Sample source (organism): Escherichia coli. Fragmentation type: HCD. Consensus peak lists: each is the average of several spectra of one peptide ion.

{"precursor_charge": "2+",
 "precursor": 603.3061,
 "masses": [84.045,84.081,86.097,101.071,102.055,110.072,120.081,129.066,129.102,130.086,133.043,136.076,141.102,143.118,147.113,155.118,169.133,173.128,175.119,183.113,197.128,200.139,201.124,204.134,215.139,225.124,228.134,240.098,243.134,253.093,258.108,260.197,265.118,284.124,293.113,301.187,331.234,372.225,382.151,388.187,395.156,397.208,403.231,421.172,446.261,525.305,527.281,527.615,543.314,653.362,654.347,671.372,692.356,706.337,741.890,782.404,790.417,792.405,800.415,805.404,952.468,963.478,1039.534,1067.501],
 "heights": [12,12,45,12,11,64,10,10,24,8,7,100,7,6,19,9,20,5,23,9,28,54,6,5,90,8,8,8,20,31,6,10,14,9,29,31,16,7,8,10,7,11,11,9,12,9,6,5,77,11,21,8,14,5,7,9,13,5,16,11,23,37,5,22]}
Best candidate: EIYEQPN(deam)AIK
ID confidence: 99%
Modifications: deamidation on N7; Cleavages seen: 8 of 9; Protein's organism: Escherichia coli
Ion assignments:
imm E-H2O	84.045
imm K-NH3	84.081
imm L/I	86.097
imm Q	101.071
a1	102.055
y1-H2O	129.102
y1-NH3	130.086
imm Y	136.076
y1	147.113
a2	215.139
b2-H2O	225.124
internal EQ-H2O	240.098
b2	243.134
internal EQ	258.108
y2	260.197
internal YE-CO	265.118
internal PN(deam)A	284.124
internal YE	293.113
y3	331.234
b3-H2O	388.187
internal PN(deam)AI	397.208
internal YEQ	421.172
y4	446.261
y5	543.314
y6-NH3	654.347
y6	671.372
y7-H2O	782.404
y7	800.415
y8	963.478